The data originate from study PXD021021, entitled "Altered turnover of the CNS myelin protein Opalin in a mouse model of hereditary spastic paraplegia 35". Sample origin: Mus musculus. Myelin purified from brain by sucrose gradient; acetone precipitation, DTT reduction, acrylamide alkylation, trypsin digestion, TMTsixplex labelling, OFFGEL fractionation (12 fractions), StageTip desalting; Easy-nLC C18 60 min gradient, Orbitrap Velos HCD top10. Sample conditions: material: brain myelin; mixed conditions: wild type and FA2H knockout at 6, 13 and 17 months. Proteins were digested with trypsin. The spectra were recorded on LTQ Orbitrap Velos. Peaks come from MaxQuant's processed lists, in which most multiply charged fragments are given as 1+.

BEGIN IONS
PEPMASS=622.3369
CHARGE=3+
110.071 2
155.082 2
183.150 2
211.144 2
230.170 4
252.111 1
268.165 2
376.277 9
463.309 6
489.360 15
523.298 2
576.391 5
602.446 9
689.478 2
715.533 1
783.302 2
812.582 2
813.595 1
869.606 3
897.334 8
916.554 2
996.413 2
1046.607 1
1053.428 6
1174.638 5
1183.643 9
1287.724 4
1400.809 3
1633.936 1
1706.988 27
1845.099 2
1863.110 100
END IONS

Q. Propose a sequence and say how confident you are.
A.
1. HNEETGDNVGPLIIK[+229.1629] (high, 99%)

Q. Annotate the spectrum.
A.
* 110.071 = imm H
* 230.170 = cleaved tag
* 252.111 = b2
* 268.165 = internal-GPL
* 376.277 = y1
* 489.360 = y2
* 602.446 = y3
* 715.533 = y4
* 783.302 = b7
* 812.582 = y5
* 869.606 = y6
* 897.334 = b8
* 996.413 = b9
* 1053.428 = b10

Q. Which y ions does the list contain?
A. y1, y2, y3, y4, y5 and y6.